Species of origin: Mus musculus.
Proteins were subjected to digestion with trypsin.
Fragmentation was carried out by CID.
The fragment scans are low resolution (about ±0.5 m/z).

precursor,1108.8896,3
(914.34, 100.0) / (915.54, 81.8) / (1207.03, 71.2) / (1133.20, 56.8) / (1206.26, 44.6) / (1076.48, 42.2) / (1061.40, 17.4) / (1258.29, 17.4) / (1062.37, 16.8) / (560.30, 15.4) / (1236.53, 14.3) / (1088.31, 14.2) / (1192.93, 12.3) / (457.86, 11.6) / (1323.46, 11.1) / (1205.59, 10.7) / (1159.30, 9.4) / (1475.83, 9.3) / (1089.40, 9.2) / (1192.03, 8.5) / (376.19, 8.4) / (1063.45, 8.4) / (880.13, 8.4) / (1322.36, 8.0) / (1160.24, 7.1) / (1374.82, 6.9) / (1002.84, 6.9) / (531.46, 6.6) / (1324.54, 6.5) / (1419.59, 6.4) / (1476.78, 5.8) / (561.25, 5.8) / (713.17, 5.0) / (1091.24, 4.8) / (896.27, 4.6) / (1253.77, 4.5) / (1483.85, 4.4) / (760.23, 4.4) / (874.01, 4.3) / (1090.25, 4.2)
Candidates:
1) (tmt)-IEQLC(cam)SGAAYC(cam)QFMDM(ox)LFPGSIALK(tmt), low
2) (tmt)-IEQLC(cam)SGAAYC(cam)QFM(ox)DMLFPGSIALK(tmt), low
Species: Mus musculus
Peaks accounted for, assuming the first: [(376.19, "y1"), (560.30, "y3"), (760.23, "y5"), (914.34, "y7"), (457.86, "y7^2"), (1061.40, "y8"), (531.46, "y8^2"), (713.17, "b4"), (1088.31, "b8"), (1159.30, "b9"), (1322.36, "b10"), (1206.26, "b18^2"), (896.27, "y7-H2O"), (1419.59, "y11-NH3"), (561.25, "y3 13C"), (1089.40, "b8 13C"), (1160.24, "b9 13C")]